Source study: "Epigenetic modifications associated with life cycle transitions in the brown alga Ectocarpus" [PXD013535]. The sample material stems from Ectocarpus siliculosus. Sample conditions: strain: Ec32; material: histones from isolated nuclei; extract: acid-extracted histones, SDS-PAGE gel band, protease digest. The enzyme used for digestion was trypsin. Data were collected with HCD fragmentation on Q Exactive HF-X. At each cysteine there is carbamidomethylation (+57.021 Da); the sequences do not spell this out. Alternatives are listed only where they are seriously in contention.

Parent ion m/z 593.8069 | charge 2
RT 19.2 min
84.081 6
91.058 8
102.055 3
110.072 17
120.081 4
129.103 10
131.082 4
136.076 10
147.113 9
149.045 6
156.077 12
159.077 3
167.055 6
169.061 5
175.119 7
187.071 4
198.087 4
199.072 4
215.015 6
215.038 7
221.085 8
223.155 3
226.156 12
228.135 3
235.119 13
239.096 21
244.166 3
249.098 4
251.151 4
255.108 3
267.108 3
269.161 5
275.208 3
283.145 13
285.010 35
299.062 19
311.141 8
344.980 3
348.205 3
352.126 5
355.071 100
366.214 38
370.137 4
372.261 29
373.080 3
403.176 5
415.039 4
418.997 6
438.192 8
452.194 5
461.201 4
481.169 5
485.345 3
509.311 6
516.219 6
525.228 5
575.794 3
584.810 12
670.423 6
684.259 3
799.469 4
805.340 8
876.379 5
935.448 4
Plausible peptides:
1. EGGGSEGQIPKK 99%
Modified residues: none
Theoretical neutral mass: 1185.5990 Da
Mass error: +0.2 ppm
Backbone bonds with an ion: 7 of 11
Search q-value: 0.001
Measured neutral mass: 1185.599 Da
Order not shown by the fragments: E1-G2, G3-S5, G7-Q8
Annotated peaks: 84.081 imm(K-NH3) | 102.055 a1 | 129.103 y1-H2O | 147.113 y1 | 159.077 a2 | 169.061 b2-H2O | 187.071 b2 | 275.208 y2 | 370.137 b5-H2O | 372.261 y3 | 485.345 y4 | 670.423 y6 | 684.259 b8-H2O | 799.469 y7